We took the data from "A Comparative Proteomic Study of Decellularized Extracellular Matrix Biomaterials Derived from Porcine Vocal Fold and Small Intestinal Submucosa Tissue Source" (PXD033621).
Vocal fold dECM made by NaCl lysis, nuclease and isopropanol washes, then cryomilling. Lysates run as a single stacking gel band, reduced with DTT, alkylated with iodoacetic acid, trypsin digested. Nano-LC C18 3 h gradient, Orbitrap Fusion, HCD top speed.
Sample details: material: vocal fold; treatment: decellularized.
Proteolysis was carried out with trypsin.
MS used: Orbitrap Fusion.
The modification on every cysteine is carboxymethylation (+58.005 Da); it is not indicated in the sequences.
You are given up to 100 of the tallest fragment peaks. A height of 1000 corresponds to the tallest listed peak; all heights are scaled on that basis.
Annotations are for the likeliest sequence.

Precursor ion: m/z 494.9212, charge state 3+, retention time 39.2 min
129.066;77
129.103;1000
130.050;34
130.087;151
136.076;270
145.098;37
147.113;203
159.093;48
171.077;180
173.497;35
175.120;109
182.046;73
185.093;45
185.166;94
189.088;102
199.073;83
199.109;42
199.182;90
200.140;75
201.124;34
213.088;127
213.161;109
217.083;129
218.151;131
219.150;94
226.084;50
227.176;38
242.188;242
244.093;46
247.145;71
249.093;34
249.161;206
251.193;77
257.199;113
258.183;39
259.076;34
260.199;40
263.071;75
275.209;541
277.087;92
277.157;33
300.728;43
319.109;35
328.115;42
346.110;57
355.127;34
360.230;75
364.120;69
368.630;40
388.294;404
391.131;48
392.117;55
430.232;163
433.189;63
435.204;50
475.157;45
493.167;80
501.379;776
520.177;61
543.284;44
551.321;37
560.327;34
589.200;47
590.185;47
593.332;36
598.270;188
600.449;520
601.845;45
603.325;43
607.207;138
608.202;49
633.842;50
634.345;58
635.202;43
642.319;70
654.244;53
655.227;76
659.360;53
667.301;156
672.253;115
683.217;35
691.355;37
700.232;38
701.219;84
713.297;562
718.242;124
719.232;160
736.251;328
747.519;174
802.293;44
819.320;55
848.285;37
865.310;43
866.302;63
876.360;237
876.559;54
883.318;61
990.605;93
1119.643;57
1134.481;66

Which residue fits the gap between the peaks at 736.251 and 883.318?
The peaks are 147.067 apart, matching phenylalanine (F) with residue mass 147.068.

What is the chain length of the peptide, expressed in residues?
The peptide is 12 residues long.

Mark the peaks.
y1 +K = 147.113, y2 +K = 275.209, y3 +I = 388.294, y4 +I = 501.379, y4²⁺ = 251.193, y5 +V = 600.449, y5²⁺ = 300.728, y6 +F = 747.519, y7 +E = 876.559, y8 +N = 990.605, y9 +E = 1119.643, y9²⁺ = 560.327, y10²⁺ +M[Oxidation] = 633.842, y11²⁺ +D = 691.355, b2 +TD = 217.083, b3 +M[Oxidation] = 364.120, b4 +E = 493.167, b5 +N = 607.207, b6 +E = 736.251, b7 +F = 883.318, y1-H2O = 129.103, y1-NH3 = 130.087, y2-H2O = 257.199, y2-NH3 = 258.183, y9-H2O²⁺ = 551.321, y10-CH4SO²⁺ = 601.845, y11-CH4SO²⁺ = 659.360, b2-H2O = 199.073, b3-H2O = 346.110, b4-H2O = 475.157, b5-H2O = 589.200, b5-NH3 = 590.185, b6-CH4SO = 672.253, b6-H2O = 718.242, b7-CH4SO = 819.320, b7-H2O = 865.310, a2 = 189.088, internal-VI-CO = 185.166, internal-II-CO = 199.182, internal-VI = 213.161, internal-FV-CO = 219.150, internal-EN-H2O = 226.084, internal-II = 227.176, internal-IK = 242.188, internal-EN = 244.093, internal-FV = 247.145, internal-M[Oxidation]E-CO = 249.093, internal-M[Oxidation]E-H2O = 259.076, internal-DM[Oxidation] = 263.071, internal-M[Oxidation]E = 277.087, internal-FVI = 360.230, internal-M[Oxidation]EN = 391.131, internal-DM[Oxidation]E = 392.117, internal-M[Oxidation]ENE = 520.177, y10²⁺ M+1 = 634.345

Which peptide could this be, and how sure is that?
TDM[Oxidation]ENEFVIIKK
Certainty: 99%